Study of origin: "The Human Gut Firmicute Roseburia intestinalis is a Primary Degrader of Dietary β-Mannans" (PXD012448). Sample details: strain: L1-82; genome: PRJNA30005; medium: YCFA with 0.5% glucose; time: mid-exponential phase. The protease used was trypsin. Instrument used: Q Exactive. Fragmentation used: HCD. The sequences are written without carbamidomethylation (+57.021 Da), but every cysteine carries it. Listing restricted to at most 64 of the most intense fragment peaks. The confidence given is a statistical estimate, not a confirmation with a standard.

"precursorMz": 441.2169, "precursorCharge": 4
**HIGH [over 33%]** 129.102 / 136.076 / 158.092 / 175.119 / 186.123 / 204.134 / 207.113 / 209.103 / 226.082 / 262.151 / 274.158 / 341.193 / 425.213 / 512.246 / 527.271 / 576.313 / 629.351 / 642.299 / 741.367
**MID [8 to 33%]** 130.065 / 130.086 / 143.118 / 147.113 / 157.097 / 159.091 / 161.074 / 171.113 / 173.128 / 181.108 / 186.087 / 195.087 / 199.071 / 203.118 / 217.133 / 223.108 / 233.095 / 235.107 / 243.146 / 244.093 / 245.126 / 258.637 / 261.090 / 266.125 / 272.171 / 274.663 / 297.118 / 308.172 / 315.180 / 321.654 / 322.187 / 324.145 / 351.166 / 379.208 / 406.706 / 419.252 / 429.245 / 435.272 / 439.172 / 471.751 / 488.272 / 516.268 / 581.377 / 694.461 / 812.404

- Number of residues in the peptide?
  Number of residues: 16.

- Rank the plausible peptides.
  GKGVSFMENAVDWHGK (0.99)

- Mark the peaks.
  y1-H2O (129.10), y1-NH3 (130.09), y1 (147.11), immonium W (159.09), b2 (186.12), y2 (204.13), b3 (243.15), y5++ (321.65), y3 (341.19), y7++ (406.71), b5 (429.25), internal DWH (439.17), y4 (527.27), b6 (576.31), y5 (642.30), y6 (741.37), y7 (812.40)
Probable co-eluting peptide: AHGIHLPFSADTSYSR [z=4] - y1 (175.12), b2 (209.10), y2 (262.15), b3 (266.13), b4 (379.21), y3 (425.21), y4 (512.25), b5 (516.27), b6 (629.35)